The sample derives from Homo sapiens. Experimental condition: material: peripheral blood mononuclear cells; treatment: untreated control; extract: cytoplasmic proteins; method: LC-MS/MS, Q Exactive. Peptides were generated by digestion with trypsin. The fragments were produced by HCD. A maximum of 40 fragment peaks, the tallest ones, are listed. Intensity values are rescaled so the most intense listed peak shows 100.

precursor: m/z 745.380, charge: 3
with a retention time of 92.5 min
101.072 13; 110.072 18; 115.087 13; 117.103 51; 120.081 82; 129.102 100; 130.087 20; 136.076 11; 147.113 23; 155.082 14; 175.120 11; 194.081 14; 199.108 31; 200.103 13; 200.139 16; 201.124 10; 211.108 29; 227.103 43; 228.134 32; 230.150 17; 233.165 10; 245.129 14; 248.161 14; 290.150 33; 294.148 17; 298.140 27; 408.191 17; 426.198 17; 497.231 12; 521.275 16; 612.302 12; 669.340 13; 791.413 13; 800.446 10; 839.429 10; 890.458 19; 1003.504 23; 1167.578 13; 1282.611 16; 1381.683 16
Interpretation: VQPEAQAKVDVFREDLC[Carbamidomethyl]TK selected as M+1
ID confidence: 0.90
Intensity explained: 59% | Protein match: Proteasome activator complex subunit 1 (PSME1, Q06323) | Measured neutral mass: 2233.118 Da (M+1 peak) | Residues the ladder does not order: V1-Q2, P3-E4, A5-K8, V11-D15
Matched peaks: y1 +K = 147.113; y2 +T = 248.161; y3 +C[Carbamidomethyl] = 408.191; y4 +L = 521.275; y9 = 1167.578; y10 +D = 1282.611; y11 +V = 1381.683; y15²⁺ = 890.458; y17²⁺ +PE = 1003.504; y17³⁺ = 669.340; b2 +VQ = 228.134; y1-H2O = 129.102; y1-NH3 = 130.087; y2-H2O = 230.150; b2-NH3 = 211.108; a2 = 200.139; internal PEA = 298.140; internal QPEA = 426.198; imm Q = 101.072; imm F = 120.081